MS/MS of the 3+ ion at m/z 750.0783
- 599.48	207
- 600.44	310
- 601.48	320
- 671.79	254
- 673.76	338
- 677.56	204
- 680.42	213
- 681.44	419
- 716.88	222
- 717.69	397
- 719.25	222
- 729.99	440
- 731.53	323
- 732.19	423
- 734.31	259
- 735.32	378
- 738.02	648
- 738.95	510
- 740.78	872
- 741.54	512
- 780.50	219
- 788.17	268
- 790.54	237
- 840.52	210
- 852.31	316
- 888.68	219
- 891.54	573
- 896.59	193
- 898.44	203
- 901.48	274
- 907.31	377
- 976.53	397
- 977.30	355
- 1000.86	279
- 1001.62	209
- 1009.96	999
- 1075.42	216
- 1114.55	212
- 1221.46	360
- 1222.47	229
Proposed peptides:
  VMDSLKVDLIDKTLEQTTAK (99%)
PTMs: none; Calculated monoisotopic mass: 2247.2032 Da; Matched intensity: 28%; Bond coverage: 8 of 19; Neutral mass: 2247.213 Da; Order not fixed by the main ion series: D3-L5, V7-D8, D11-K12, L14-K20
Fragment assignments: [(790.54, "y7"), (891.54, "y8 +T"), (788.17, "y14^2"), (852.31, "y15^2 +K"), (1009.96, "y18^2 +DSL"), (673.76, "y18^3"), (1075.42, "y19^2 +M"), (888.68, "b8"), (1114.55, "b10 +LI"), (729.99, "b13^2 +DKT")]

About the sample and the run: The study's record names Bathymodiolus thermophilus and Bathymodiolus azoricus. The sample: material: gill tissue. Enzyme used for proteolysis: trypsin. Expect fragment mass errors of up to 0.5 m/z.